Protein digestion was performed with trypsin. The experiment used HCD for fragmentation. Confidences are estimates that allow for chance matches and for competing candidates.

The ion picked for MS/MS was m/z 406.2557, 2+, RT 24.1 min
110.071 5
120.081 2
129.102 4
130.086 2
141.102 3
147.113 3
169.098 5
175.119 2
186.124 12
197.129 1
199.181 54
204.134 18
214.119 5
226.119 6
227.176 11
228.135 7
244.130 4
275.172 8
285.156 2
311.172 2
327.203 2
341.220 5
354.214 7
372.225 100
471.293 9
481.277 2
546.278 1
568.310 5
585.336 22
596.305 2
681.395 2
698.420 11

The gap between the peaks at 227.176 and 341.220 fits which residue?
It works out to 114.044, which fits asparagine (N) (residue mass 114.043).

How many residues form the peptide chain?
8 amino acid residues.

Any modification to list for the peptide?
No, none.

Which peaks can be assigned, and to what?
147.113: y1; 204.134: y2; 275.172: y3; 372.225: y4; 471.293: y5; 585.336: y6; 698.420: y7; 227.176: b2; 341.220: b3; 129.102: y1-H2O; 130.086: y1-NH3; 186.124: y2-H2O; 354.214: y4-H2O; 568.310: y6-NH3; 681.395: y7-NH3; 199.181: a2; 141.102: int. PA-CO; 169.098: int. PA; 197.129: int. VP; 214.119: int. NV; 226.119: int. PAG; 228.135: int. LN; 311.172: int. NVP; 327.203: int. LNV

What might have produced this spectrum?
LLNVPAGK [99%]

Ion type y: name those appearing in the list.
y1, y2, y3, y4, y5, y6 and y7.

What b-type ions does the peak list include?
b2 and b3.

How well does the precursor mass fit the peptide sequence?
The calculated m/z is 406.2554, so the error is +0.6 ppm.